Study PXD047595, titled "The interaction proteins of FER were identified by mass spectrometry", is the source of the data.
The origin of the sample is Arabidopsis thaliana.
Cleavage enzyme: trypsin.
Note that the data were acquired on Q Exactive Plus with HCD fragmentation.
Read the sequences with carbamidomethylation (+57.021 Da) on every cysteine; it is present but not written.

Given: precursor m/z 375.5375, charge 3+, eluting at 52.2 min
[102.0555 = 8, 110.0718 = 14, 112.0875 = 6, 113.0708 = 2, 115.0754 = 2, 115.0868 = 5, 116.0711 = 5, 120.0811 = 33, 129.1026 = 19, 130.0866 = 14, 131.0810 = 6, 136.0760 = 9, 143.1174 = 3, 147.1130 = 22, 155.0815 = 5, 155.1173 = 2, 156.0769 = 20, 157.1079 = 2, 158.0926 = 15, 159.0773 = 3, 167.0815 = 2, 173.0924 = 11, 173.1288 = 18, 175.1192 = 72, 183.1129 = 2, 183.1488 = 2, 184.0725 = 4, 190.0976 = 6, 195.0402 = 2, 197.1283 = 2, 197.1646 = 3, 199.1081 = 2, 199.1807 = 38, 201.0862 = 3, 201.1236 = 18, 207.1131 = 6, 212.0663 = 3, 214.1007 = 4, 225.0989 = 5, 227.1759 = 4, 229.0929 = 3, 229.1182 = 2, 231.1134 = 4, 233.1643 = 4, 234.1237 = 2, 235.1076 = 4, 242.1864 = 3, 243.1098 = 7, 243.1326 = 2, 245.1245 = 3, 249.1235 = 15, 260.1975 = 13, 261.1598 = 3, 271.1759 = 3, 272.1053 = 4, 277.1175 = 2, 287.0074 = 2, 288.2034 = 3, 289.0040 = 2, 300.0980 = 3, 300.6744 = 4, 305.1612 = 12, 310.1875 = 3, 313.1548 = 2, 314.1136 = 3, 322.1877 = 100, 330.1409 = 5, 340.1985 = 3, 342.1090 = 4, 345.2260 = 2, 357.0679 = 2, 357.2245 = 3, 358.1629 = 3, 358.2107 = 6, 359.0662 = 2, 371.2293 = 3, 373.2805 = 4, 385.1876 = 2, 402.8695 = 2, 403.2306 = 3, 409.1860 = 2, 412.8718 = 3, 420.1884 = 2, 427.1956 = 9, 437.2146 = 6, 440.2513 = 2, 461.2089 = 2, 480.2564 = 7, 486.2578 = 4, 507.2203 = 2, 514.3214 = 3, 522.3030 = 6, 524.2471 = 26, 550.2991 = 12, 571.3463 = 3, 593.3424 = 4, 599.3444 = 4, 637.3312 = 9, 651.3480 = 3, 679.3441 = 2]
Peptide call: KLEDIVPSSH [strong]
Modified residues: none; Molecular formula: C49H81N13O17; Calculated mass: 1123.5873 Da; Intensity explained: 12%; Backbone bonds with an ion: 8 of 9; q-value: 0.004; Precursor neutral mass: 1123.591 Da
Peaks accounted for: 102.0555 (imm. E) | 110.0718 (imm. H) | 156.0769 (y1) | 214.1007 (y4^2) | 225.0989 (y2-18) | 242.1864 (b2) | 243.1098 (y2) | 330.1409 (y3) | 371.2293 (b3) | 409.1860 (y4-18) | 427.1956 (y4) | 486.2578 (b4) | 571.3463 (a5) | 599.3444 (b5)